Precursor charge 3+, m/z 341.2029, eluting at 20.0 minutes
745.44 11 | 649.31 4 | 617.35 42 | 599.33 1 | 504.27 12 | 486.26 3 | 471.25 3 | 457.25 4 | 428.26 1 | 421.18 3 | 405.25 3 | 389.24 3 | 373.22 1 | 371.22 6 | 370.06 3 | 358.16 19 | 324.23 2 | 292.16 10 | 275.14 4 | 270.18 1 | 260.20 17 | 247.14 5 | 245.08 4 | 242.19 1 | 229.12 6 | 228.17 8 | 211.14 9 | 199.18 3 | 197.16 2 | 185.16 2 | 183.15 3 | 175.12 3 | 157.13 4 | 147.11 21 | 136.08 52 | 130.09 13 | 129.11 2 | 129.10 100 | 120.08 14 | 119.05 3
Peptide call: IYKIDEIK
Assignment confidence: firm, 99%
Chemical formula: C48H80N10O14
Explained intensity: 80%
Bond coverage: 6 of 7
Protein's organism: Arabidopsis thaliana
Measured neutral mass: 1020.587 Da
Labelled peaks: y1 +K 147.11, y2 +I 260.20, y3 +E 389.24, y4 +D 504.27, y5 +I 617.35, y6 +K 745.44, y6^2 373.22, b3 +IYK 405.25, y1-H2O 129.10, y1-NH3 130.09, y2-H2O 242.19, y3-H2O 371.22, y4-H2O 486.26, y5-H2O 599.33, internal ID 229.12, internal DE 245.08, internal YK 292.16, internal IDE 358.16, internal IDEI 471.25, imm Y 136.08

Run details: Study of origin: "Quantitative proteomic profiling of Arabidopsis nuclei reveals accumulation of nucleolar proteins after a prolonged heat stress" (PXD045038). Organism(s): Arabidopsis thaliana. Sample details: strain: Col-0; material: seedling nuclei; time: 15-day-old seedlings; medium: MS medium with 1% sucrose; extract: nuclear protein extract. Peptides were produced with trypsin as the protease. Acquired on Q Exactive Plus.